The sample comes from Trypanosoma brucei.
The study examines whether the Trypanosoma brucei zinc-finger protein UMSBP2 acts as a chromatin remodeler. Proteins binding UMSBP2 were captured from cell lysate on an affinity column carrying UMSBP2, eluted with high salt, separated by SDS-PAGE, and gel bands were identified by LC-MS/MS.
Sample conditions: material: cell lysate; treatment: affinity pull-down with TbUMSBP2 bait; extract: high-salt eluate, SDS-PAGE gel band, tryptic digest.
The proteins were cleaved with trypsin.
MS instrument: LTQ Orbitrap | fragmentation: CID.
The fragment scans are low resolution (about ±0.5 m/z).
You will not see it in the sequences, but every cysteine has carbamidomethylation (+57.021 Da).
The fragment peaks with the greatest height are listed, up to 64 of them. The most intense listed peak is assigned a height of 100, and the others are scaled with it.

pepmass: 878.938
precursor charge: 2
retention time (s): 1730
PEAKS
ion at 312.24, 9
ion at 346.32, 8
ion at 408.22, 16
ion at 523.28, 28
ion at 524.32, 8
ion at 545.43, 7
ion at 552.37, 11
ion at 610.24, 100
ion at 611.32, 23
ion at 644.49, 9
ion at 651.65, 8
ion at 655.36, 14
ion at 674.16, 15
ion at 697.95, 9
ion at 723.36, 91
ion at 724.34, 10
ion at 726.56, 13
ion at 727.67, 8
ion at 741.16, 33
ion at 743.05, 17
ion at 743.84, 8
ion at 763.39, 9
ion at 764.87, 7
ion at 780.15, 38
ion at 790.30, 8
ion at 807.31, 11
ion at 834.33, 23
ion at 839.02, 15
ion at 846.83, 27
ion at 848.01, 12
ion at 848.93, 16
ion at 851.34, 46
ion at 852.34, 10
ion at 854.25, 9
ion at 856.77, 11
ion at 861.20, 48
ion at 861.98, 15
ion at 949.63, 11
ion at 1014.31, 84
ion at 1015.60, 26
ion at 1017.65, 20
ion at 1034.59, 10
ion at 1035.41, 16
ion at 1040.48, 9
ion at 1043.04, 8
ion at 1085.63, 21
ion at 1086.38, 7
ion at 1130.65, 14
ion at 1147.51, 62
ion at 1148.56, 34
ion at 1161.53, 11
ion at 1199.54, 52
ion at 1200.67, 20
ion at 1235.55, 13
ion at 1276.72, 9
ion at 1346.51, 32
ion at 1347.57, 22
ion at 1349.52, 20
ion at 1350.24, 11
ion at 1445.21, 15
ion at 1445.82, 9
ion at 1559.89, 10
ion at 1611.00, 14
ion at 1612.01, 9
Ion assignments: 408.22: y3 +CTK, 523.28: y4 +D, 610.24: y5 +S, 723.36: y6 +I, 851.34: y7 +Q, 1014.31: y8 +Y, 1085.63: y9 +A, 1199.54: y10 +N, 1346.51: y11 +M[Oxidation], 1445.82: y12 +V, 780.15: y13^2 +L, 312.24: b3 +VVL, 1034.59: b9, 1147.51: b10 +I, 1349.52: b12 +SD, 834.33: y7-NH3, 655.36: b6-NH3, 1130.65: b10-NH3, 644.49: a6, 524.32: y4 13C, 611.32: y5 13C, 724.34: y6 13C, 852.34: y7 13C, 1148.56: b10 13C, 1200.67: y10 13C, 1347.57: y11 13C
Candidate: VVLVM[Oxidation]NAYQISDCTK
Estimated confidence: very high, 99%
Monoisotopic mass: 1755.8535 Da
Intensity explained: 61%
Backbone bonds with an ion: 11 of 14
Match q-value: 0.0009
From protein: Mitochondrial RNA binding complex 1 subunit (Tb03.30P12.70, Q57ZF2)
Protein positions: 469-483
Organism: Trypanosoma brucei
Residues the ladder does not order: C13-K15